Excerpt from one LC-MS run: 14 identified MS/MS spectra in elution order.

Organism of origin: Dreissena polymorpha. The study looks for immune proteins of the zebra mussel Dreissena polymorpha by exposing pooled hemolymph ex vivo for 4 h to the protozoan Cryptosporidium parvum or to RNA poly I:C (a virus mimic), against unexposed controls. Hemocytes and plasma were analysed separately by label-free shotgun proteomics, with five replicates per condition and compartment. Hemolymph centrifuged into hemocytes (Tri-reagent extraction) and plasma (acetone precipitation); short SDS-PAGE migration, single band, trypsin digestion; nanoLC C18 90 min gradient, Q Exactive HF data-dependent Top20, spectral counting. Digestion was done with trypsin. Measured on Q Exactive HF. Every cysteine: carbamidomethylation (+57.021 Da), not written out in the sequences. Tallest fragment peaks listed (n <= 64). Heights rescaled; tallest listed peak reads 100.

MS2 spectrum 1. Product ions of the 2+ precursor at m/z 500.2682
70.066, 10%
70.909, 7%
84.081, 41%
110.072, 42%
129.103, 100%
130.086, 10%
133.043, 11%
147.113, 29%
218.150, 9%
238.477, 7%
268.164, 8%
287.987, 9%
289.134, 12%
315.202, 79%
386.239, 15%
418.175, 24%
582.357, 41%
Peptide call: CKEPVAPAK, secure, 99%
Molecular formula: C43H74N12O13S; Matched intensity: 86%; Bonds covered: 6 of 8; From protein: Sushi, von Willebrand factor type A, EGF and pentraxin domain-containing protein 1 (DPMN_082738, A0A9D3Y9T2); Observed mass: 998.522 Da; Order taken from the database: C1-K2, P4-V5
Annotated peaks:
- 147.113: y1
- 218.150: y2
- 315.202: y3
- 386.239: y4
- 582.357: y6
- 289.134: b2
- 418.175: b3
- 129.103: y1-H2O
- 130.086: y1-NH3
- 133.043: a1
- 268.164: int PVA
- 70.066: imm(P)
- 84.081: imm(K-NH3)

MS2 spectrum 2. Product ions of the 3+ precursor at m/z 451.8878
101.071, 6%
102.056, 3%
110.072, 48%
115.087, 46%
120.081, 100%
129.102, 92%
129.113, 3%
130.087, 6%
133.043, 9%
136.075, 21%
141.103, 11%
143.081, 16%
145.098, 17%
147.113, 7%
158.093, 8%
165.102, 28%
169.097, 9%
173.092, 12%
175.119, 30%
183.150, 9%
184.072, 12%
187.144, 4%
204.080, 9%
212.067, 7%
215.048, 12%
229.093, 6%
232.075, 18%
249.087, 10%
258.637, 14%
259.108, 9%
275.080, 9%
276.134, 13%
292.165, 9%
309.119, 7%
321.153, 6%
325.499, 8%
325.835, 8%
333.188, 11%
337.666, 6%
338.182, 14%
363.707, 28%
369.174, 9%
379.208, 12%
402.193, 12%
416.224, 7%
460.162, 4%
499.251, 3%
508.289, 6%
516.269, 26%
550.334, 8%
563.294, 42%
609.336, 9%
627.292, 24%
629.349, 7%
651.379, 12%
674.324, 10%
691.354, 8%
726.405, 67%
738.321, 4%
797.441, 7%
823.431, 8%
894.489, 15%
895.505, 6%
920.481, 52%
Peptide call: ACNNPAPLHFGR, secure, 99%
Molecular formula: C58H88N20O16S; Matched intensity: 38%; Bonds covered: 8 of 11; From protein: Fibrinogen C-terminal domain-containing protein (DPMN_177875, A0A9D4IJD2); Observed mass: 1352.642 Da; Order taken from the database: A1-C2, F10-G11
Annotated peaks:
- 175.119: y1
- 379.208: y3
- 516.269: y4
- 258.637: y4 2+
- 629.349: y5
- 726.405: y6
- 363.707: y6 2+
- 797.441: y7
- 894.489: y8
- 232.075: b2
- 460.162: b4
- 158.093: y1-NH3
- 204.080: a2
- 110.072: imm(H)
- 120.081: imm(F)
- 129.113: imm(R)
- 133.043: imm(C(cam))

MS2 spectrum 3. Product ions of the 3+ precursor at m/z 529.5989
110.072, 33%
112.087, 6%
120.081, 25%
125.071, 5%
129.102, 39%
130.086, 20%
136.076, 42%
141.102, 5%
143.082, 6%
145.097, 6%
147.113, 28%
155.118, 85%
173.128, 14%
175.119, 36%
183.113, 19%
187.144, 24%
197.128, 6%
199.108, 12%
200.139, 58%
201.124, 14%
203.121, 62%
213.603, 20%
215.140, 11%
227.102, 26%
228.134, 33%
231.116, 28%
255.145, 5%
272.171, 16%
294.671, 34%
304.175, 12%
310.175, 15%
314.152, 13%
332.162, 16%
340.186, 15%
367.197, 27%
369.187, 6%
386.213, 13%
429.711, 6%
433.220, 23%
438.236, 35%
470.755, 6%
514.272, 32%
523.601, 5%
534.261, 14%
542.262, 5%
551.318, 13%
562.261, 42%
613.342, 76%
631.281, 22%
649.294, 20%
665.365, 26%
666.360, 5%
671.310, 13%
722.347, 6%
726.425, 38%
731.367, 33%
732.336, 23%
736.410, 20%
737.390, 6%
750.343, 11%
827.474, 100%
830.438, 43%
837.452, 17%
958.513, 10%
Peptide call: RFEESTTANLAGYK, secure, 99%
Molecular formula: C69H107N19O24; Matched intensity: 31%; Bonds covered: 11 of 13; Observed mass: 1585.775 Da; Order taken from the database: R1-F2, T7-A8
Annotated peaks:
- 147.113: y1
- 310.175: y2
- 367.197: y3
- 438.236: y4
- 551.318: y5
- 665.365: y6
- 837.452: y8
- 304.175: b2
- 433.220: b3
- 562.261: b4
- 649.294: b5
- 750.343: b6
- 129.102: y1-H2O
- 130.086: y1-NH3
- 631.281: b5-H2O
- 732.336: b6-H2O
- 722.347: a6
- 523.601: precursor-H2O 3+
- 112.087: imm(R-NH3)
- 120.081: imm(F)
- 136.076: imm(Y)

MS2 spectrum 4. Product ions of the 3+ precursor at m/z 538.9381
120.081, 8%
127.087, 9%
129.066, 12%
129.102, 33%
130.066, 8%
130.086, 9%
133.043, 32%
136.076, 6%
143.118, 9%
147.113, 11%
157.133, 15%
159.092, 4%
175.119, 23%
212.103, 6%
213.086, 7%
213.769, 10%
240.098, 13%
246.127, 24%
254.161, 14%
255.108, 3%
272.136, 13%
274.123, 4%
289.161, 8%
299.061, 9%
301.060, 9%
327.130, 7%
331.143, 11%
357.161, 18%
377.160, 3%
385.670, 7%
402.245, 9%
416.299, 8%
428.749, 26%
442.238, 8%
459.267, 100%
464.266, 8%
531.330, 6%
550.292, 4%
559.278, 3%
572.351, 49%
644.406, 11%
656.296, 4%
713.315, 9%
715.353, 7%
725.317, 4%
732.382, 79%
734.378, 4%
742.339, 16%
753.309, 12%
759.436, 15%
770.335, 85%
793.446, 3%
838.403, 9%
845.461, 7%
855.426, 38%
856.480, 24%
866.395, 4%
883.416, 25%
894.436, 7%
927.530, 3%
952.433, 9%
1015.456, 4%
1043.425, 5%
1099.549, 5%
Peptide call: RPCQNGGICLGLNR, secure, 99%
Molecular formula: C64H111N25O20S2; Matched intensity: 64%; Bonds covered: 10 of 13; From protein: Sushi, von Willebrand factor type A, EGF and pentraxin domain-containing protein 1 (DPMN_082738, A0A9D3Y9T2); Observed mass: 1613.792 Da; Order taken from the database: R1-P2, C3-N5
Annotated peaks:
- 175.119: y1
- 289.161: y2
- 402.245: y3
- 459.267: y4
- 572.351: y5
- 732.382: y6
- 845.461: y7
- 254.161: b2
- 656.296: b5
- 713.315: b6
- 357.161: b6 2+
- 770.335: b7
- 385.670: b7 2+
- 883.416: b8
- 272.136: y2-NH3
- 442.238: y4-NH3
- 715.353: y6-NH3
- 753.309: b7-NH3
- 377.160: b7-NH3 2+
- 866.395: b8-NH3
- 742.339: a7
- 855.426: a8
- 246.127: int IC-CO
- 274.123: int IC
- 331.143: int GIC
- 133.043: imm(C(cam))

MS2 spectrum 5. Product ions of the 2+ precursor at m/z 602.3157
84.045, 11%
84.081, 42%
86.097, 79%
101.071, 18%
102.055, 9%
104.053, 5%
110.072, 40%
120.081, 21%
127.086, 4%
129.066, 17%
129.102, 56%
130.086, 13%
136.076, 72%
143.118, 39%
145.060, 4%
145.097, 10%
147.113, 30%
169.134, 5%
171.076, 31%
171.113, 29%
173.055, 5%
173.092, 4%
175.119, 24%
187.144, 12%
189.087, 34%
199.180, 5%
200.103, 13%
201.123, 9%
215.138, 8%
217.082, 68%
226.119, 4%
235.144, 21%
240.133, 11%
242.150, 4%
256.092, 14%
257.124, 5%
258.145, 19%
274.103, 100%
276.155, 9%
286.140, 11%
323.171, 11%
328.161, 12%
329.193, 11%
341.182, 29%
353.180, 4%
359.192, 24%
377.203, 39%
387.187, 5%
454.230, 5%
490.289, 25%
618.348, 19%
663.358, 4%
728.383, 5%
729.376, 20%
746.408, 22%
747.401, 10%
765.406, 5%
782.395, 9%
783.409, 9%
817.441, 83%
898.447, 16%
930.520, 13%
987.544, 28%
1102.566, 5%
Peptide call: TDGLAQQLTEK, secure, 99%
Molecular formula: C50H86N14O20; Matched intensity: 70%; Bonds covered: 10 of 10; From protein: C-type lectin domain-containing protein (DPMN_142366, A0A9D4GEB7); Observed mass: 1202.617 Da; Order taken from the database: none
Annotated peaks:
- 147.113: y1
- 276.155: y2
- 377.203: y3
- 490.289: y4
- 618.348: y5
- 746.408: y6
- 817.441: y7
- 930.520: y8
- 987.544: y9
- 1102.566: y10
- 217.082: b2
- 274.103: b3
- 387.187: b4
- 129.102: y1-H2O
- 130.086: y1-NH3
- 258.145: y2-H2O
- 359.192: y3-H2O
- 728.383: y6-H2O
- 729.376: y6-NH3
- 256.092: b3-H2O
- 189.087: a2
- 143.118: int GL-CO
- 145.060: int DG-CO
- 171.113: int GL
- 173.055: int DG
- 187.144: int LT-CO
- 200.103: int AQ
- 215.138: int LT
- 242.150: int QL
- 257.124: int QQ
- 286.140: int DGL
- 328.161: int AQQ
- 84.045: imm(E-H2O)
- 84.081: imm(K-NH3)
- 86.097: imm(L/I)
- 101.071: imm(Q)
- 102.055: imm(E)

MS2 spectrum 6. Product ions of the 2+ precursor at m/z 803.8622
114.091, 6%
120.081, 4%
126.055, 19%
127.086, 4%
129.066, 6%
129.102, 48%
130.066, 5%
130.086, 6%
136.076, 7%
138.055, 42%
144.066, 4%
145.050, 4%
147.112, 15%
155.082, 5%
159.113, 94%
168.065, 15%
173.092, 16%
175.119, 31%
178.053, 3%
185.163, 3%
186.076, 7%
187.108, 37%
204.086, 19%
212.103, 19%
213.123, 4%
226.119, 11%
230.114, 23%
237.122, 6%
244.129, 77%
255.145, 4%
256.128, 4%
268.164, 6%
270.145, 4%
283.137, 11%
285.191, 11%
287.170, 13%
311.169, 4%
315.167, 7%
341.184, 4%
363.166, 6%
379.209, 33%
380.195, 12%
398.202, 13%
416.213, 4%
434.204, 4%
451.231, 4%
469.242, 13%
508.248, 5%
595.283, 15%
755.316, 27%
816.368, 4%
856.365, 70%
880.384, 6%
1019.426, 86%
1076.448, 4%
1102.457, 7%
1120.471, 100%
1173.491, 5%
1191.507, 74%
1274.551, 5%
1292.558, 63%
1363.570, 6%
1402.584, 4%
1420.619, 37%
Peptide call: SVGATATYTCSEGFR, secure, 99%
Molecular formula: C67H103N19O25S; Matched intensity: 75%; Bonds covered: 12 of 14; From protein: Sushi, von Willebrand factor type A, EGF and pentraxin domain-containing protein 1 (DPMN_082738, A0A9D3Y9T2); Observed mass: 1605.710 Da; Order taken from the database: S1-V2, G13-F14
Annotated peaks:
- 175.119: y1
- 379.209: y3
- 508.248: y4
- 595.283: y5
- 755.316: y6
- 856.365: y7
- 1019.426: y8
- 1120.471: y9
- 1191.507: y10
- 1292.558: y11
- 1420.619: y13
- 187.108: b2
- 244.129: b3
- 315.167: b4
- 416.213: b5
- 1102.457: y9-H2O
- 1173.491: y10-H2O
- 1274.551: y11-H2O
- 226.119: b3-H2O
- 398.202: b5-H2O
- 469.242: b6-H2O
- 159.113: a2
- 287.170: a4
- 129.066: int GA
- 155.082: int AT-H2O
- 173.092: int AT
- 212.103: int GAT-H2O
- 230.114: int GAT
- 120.081: imm(F)
- 136.076: imm(Y)

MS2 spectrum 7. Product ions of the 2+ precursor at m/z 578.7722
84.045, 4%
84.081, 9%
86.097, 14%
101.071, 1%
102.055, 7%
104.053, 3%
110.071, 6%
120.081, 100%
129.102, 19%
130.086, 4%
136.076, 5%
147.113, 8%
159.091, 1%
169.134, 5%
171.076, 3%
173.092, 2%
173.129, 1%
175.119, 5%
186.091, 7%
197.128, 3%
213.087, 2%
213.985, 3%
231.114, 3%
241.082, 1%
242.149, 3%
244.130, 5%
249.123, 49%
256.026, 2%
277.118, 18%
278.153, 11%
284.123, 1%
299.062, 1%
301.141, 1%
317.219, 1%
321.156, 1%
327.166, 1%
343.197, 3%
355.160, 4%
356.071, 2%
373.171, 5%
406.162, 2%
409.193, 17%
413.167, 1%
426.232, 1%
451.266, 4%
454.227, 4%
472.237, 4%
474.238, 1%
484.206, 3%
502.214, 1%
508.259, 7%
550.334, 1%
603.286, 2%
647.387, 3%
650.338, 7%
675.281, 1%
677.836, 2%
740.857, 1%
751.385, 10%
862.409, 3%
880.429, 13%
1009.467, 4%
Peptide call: FEETAAVMMK, secure, 99%
Molecular formula: C50H81N11O16S2; Matched intensity: 75%; Bonds covered: 8 of 9; Observed mass: 1155.530 Da; Order taken from the database: none
Annotated peaks:
- 147.113: y1
- 278.153: y2
- 409.193: y3
- 508.259: y4
- 650.338: y6
- 751.385: y7
- 880.429: y8
- 1009.467: y9
- 277.118: b2
- 406.162: b3
- 129.102: y1-H2O
- 130.086: y1-NH3
- 862.409: y8-H2O
- 249.123: a2
- 173.092: int TA
- 231.114: int VM
- 242.149: int AAV
- 244.130: int TAA
- 343.197: int TAAV
- 373.171: int ETAA
- 84.045: imm(E-H2O)
- 84.081: imm(K-NH3)
- 102.055: imm(E)
- 104.053: imm(M)
- 120.081: imm(F)

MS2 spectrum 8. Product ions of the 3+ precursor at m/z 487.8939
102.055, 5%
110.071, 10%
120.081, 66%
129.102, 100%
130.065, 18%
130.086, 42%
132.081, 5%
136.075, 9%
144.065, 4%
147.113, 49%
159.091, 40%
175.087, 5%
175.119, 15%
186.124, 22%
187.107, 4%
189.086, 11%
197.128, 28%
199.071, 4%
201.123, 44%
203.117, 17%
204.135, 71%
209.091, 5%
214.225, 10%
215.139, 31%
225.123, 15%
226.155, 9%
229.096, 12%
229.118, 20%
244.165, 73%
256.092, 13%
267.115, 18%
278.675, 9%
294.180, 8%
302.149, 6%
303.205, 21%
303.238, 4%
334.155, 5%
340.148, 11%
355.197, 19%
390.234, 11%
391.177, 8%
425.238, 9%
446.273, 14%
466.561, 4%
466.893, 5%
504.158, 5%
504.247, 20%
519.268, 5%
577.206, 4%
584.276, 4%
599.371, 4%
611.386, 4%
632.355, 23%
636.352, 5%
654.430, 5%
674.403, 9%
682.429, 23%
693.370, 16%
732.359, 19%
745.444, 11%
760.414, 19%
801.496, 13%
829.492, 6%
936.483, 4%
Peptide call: M[+15.9949]FACDKGFWVGK, secure, 99%
Molecular formula: C67H96N16O17S2; Matched intensity: 45%; Bonds covered: 7 of 11; Observed mass: 1460.660 Da; Order taken from the database: M1-F2, A3-C4, D5-K6, F8-W9
Annotated peaks:
- 147.113: y1
- 204.135: y2
- 303.205: y3
- 636.352: y5
- 693.370: y6
- 936.483: y8
- 584.276: y10 2+
- 129.102: y1-H2O
- 130.086: y1-NH3
- 186.124: y2-H2O
- 187.107: y2-NH3
- 302.149: b3-CH4SO
- 577.206: b5-CH4SO
- 267.115: a2
- 466.561: precursor-CH4SO 3+
- 391.177: int GFW
- 519.268: int KGFW
- 120.081: imm(F)
- 159.091: imm(W)
- 466.893: precursor-CH4SO 3+ isotope

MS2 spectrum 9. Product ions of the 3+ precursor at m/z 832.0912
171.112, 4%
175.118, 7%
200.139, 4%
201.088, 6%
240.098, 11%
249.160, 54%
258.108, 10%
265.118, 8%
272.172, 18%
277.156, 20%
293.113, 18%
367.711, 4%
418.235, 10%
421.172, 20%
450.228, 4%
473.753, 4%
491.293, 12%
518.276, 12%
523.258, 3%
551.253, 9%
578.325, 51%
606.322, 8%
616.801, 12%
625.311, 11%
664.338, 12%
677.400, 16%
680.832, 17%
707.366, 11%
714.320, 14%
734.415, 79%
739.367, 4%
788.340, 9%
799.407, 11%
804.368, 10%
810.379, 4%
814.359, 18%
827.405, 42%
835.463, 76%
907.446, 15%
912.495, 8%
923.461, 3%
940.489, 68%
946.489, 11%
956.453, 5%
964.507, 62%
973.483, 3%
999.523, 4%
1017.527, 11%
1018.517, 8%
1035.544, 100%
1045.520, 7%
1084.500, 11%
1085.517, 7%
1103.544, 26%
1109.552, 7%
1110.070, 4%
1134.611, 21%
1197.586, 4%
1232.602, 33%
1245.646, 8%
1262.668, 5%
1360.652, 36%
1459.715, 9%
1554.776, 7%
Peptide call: YLEGNHLIYEQVAETGVSSTRK, secure, 99%
Molecular formula: C109H172N30O37; Matched intensity: 83%; Bonds covered: 14 of 21; From protein: Uncharacterized protein (DPMN_194090, A0A9D3Y3I4); Observed mass: 2493.252 Da; Order taken from the database: Y1-L2, E3-H6, S19-K22
Annotated peaks:
- 491.293: y4
- 578.325: y5
- 677.400: y6
- 734.415: y7
- 367.711: y7 2+
- 835.463: y8
- 418.235: y8 2+
- 964.507: y9
- 1035.544: y10
- 518.276: y10 2+
- 1134.611: y11
- 1262.668: y12
- 1554.776: y14
- 1109.552: y20 2+
- 277.156: b2
- 714.320: b6
- 827.405: b7
- 940.489: b8
- 1103.544: b9
- 1232.602: b10
- 616.801: b10 2+
- 1360.652: b11
- 680.832: b11 2+
- 1459.715: b12
- 946.489: y9-H2O
- 473.753: y9-H2O 2+
- 1017.527: y10-H2O
- 1018.517: y10-NH3
- 1245.646: y12-NH3
- 810.379: b7-NH3
- 923.461: b8-NH3
- 249.160: a2
- 799.407: a7
- 912.495: a8
- 171.112: int VA
- 201.088: int AE
- 240.098: int EQ-H2O
- 258.108: int EQ
- 265.118: int YE-CO
- 293.113: int YE
- 421.172: int YEQ

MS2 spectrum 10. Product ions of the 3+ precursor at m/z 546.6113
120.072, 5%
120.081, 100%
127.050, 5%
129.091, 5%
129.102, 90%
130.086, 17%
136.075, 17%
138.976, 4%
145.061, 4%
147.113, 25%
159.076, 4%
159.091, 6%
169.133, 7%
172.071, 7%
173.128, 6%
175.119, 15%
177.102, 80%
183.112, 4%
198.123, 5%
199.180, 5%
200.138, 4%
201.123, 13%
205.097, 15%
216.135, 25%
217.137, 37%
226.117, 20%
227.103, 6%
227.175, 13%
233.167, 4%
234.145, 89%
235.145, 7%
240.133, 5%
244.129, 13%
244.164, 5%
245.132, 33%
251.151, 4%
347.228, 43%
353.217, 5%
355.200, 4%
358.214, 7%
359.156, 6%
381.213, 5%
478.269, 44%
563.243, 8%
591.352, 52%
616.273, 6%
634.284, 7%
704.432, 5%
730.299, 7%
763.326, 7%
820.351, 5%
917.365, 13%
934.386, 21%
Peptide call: GFDKDAEGNILMISK, secure, 99%
Molecular formula: C71H116N18O24S; Matched intensity: 84%; Bonds covered: 11 of 14; From protein: Glycerol-3-phosphate dehydrogenase [NAD(+)] (DPMN_078870, A0A9D3YR99); Observed mass: 1636.812 Da; Order taken from the database: G1-F2, D3-D5
Annotated peaks:
- 147.113: y1
- 234.145: y2
- 347.228: y3
- 478.269: y4
- 591.352: y5
- 704.432: y6
- 205.097: b2
- 563.243: b5
- 634.284: b6
- 763.326: b7
- 820.351: b8
- 934.386: b9
- 129.102: y1-H2O
- 130.086: y1-NH3
- 216.135: y2-H2O
- 616.273: b6-H2O
- 917.365: b9-NH3
- 177.102: a2
- 172.071: int GN
- 173.128: int IS-CO
- 183.112: int IS-H2O
- 199.180: int IL-CO
- 201.123: int IS
- 217.137: int LM-CO
- 227.175: int IL
- 244.129: int DK
- 245.132: int LM
- 358.214: int ILM
- 359.156: int DKD
- 120.081: imm(F)

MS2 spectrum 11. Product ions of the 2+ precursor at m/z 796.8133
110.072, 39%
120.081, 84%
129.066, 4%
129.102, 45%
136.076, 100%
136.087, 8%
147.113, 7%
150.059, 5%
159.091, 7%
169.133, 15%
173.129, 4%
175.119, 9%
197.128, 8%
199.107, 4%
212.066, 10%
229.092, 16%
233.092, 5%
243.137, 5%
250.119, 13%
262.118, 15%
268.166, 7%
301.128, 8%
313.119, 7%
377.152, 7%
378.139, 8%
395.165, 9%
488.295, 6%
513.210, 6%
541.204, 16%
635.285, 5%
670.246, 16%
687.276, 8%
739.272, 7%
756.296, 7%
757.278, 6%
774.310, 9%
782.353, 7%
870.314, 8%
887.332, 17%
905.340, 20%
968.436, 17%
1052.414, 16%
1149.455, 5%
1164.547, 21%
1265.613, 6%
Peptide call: QEHYESMFNNYM, secure, 99%
Molecular formula: C69H93N17O23S2; Matched intensity: 63%; Bonds covered: 7 of 11; From protein: Xylose isomerase (DPMN_174955, A0A9D4E6C1); Observed mass: 1591.612 Da; Order taken from the database: Q1-H3, Y4-E5
Annotated peaks:
- 150.059: y1
- 313.119: y2
- 541.204: y4
- 395.165: b3
- 687.276: b5
- 774.310: b6
- 905.340: b7
- 1052.414: b8
- 377.152: b3-H2O
- 378.139: b3-NH3
- 670.246: b5-NH3
- 756.296: b6-H2O
- 757.278: b6-NH3
- 887.332: b7-H2O
- 229.092: int NN
- 262.118: int FN
- 301.128: int HY
- 110.072: imm(H)
- 120.081: imm(F)
- 136.076: imm(Y)

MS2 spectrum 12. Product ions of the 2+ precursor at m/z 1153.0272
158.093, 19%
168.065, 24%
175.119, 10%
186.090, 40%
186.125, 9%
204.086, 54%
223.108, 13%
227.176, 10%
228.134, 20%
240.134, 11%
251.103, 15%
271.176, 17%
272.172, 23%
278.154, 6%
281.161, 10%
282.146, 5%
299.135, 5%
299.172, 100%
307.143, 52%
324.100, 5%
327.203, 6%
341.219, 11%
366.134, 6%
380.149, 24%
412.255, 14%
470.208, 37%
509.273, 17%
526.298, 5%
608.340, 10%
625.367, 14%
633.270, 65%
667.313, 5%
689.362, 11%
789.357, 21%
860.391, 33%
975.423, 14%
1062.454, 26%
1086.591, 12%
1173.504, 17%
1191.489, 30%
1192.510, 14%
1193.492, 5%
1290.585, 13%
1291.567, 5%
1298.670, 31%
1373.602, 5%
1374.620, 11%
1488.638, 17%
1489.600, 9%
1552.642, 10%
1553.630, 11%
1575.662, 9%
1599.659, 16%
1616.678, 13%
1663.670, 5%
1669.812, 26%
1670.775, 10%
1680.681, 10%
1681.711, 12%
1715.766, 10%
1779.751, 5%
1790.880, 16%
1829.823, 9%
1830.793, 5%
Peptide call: NAILNVQDM[+15.9949]VESDAGVYYCK, secure, 99%
Molecular formula: C98H153N25O35S2; Matched intensity: 60%; Bonds covered: 14 of 19; From protein: Ig-like domain-containing protein (DPMN_123810, A0A9D4GV61); Observed mass: 2304.040 Da; Order taken from the database: N1-A2, D8-V10, G15-V16, C19-K20
Annotated peaks:
- 307.143: y2
- 470.208: y3
- 633.270: y4
- 789.357: y6
- 860.391: y7
- 975.423: y8
- 1062.454: y9
- 1191.489: y10
- 1552.642: y13
- 1680.681: y14
- 1779.751: y15
- 186.090: b2
- 299.172: b3
- 412.255: b4
- 526.298: b5
- 625.367: b6
- 1373.602: y12-CH4SO
- 1488.638: y13-CH4SO
- 1616.678: y14-CH4SO
- 1663.670: y14-NH3
- 1715.766: y15-CH4SO
- 281.161: b3-H2O
- 282.146: b3-NH3
- 509.273: b5-NH3
- 608.340: b6-NH3
- 158.093: a2
- 271.176: a3
- 227.176: int IL
- 228.134: int LN
- 324.100: int YC
- 327.203: int LNV
- 341.219: int ILN

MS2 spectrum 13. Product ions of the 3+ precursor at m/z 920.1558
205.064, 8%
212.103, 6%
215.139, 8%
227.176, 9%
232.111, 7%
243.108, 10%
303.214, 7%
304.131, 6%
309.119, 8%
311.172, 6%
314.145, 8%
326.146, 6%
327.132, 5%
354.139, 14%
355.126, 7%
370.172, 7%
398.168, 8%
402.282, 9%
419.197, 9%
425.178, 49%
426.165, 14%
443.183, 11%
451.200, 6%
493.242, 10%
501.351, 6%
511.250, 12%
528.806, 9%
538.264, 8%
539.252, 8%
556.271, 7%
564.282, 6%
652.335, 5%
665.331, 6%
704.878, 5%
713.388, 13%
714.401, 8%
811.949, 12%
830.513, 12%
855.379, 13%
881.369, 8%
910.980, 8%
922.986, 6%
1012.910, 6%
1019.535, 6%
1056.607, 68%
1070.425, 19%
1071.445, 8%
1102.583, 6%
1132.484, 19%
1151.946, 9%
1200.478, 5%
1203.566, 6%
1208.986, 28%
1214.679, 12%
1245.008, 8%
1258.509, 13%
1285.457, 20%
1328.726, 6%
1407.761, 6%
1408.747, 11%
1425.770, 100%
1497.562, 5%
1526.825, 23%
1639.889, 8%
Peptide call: EAGNAILFVGM[+15.9949]ITPNGTPESELVVKR, probable, 90%
Molecular formula: C121H200N32O39S; Matched intensity: 65%; Bonds covered: 12 of 25; From protein: Filamin-A (DPMN_032751, A0A9D4RKE0); Observed mass: 2757.446 Da; Order taken from the database: E1-A5, L7-M11, G16-T17, P18-E19, S20-L22, K25-R26
Annotated peaks:
- 303.214: y2
- 402.282: y3
- 501.351: y4
- 830.513: y7
- 1056.607: y9
- 528.806: y9 2+
- 1214.679: y11
- 1328.726: y12
- 1425.770: y13
- 713.388: y13 2+
- 1526.825: y14
- 1639.889: y15
- 443.183: b5
- 556.271: b6
- 1407.761: y13-H2O
- 1408.747: y13-NH3
- 704.878: y13-NH3 2+
- 811.949: y15-NH3 2+
- 354.139: b4-H2O
- 355.126: b4-NH3
- 425.178: b5-H2O
- 426.165: b5-NH3
- 538.264: b6-H2O
- 539.252: b6-NH3
- 652.335: b7-NH3
- 205.064: int GM[+15.9949]
- 212.103: int PN
- 215.139: int IT
- 227.176: int IL
- 243.108: int AGN
- 304.131: int VGM[+15.9949]
- 314.145: int AGNA
- 370.172: int TPNG
- 419.197: int GM[+15.9949]IT
- 451.200: int FVGM[+15.9949]

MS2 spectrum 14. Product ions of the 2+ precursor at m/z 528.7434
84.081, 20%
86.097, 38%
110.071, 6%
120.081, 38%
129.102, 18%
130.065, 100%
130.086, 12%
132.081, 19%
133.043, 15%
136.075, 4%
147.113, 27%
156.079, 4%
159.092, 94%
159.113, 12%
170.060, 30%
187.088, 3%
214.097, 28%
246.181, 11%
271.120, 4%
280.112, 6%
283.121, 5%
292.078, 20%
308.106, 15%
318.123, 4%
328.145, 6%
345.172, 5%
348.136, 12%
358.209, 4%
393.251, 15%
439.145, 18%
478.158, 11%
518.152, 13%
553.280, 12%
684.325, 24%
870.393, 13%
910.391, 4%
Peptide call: WWMCFVK, secure, 99%
Molecular formula: C52H69N11O9S2; Matched intensity: 50%; Bonds covered: 6 of 6; From protein: Actin-related protein 2/3 complex subunit 3 (DPMN_010265, A0A9D4MYH8); Observed mass: 1055.472 Da; Order taken from the database: none
Annotated peaks:
- 147.113: y1
- 246.181: y2
- 393.251: y3
- 553.280: y4
- 684.325: y5
- 870.393: y6
- 910.391: b6
- 129.102: y1-H2O
- 130.086: y1-NH3
- 345.172: a2
- 439.145: int MCF
- 478.158: int WMC
- 84.081: imm(K-NH3)
- 120.081: imm(F)
- 133.043: imm(C(cam))
- 159.092: imm(W)